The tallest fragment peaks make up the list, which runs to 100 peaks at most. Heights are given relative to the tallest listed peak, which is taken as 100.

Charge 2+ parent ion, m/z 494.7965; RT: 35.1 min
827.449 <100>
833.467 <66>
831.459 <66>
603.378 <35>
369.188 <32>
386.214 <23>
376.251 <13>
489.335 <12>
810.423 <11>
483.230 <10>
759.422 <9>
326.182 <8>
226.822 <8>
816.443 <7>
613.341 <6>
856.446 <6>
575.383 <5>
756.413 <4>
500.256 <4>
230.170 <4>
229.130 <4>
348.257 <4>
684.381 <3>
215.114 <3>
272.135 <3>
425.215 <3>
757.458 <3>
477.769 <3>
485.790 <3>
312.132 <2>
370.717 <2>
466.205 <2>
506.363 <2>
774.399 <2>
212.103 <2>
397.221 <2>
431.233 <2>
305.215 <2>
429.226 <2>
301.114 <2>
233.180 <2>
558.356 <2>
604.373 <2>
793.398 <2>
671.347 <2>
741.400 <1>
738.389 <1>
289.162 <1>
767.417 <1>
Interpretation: (+304.21)-ALNPGGR [very high, 99%]
Formula: C36[13C]7H74N12[15N]2O12; Theoretical neutral mass: 987.5786 Da; Backbone bonds with an ion: 5 of 6; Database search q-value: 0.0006; Order not shown by the fragments: G6-R7
Ions assigned: 212.103 int(PGG) | 215.114 y(2)-NH3 | 272.135 y(3)-NH3 | 289.162 y(3) | 305.215 cleaved tag | 348.257 a(1) | 369.188 y(4)-NH3 | 376.251 b(1) | 386.214 y(4) | 483.230 y(5)-NH3 | 485.790 prec-H2O^2 | 489.335 b(2) | 500.256 y(5) | 575.383 a(3) | 603.378 b(3) | 613.341 y(6) | 757.458 b(5)

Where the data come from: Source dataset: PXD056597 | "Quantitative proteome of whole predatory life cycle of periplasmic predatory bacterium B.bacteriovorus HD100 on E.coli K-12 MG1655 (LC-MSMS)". Species: Bdellovibrio bacteriovorus HD100. The sample: strain: HD100 and K-12 MG1655; material: cell pellet; genotype: wild type; medium: Ca/HEPES buffer. The enzyme used for digestion was trypsin. The data come from Orbitrap Fusion Lumos.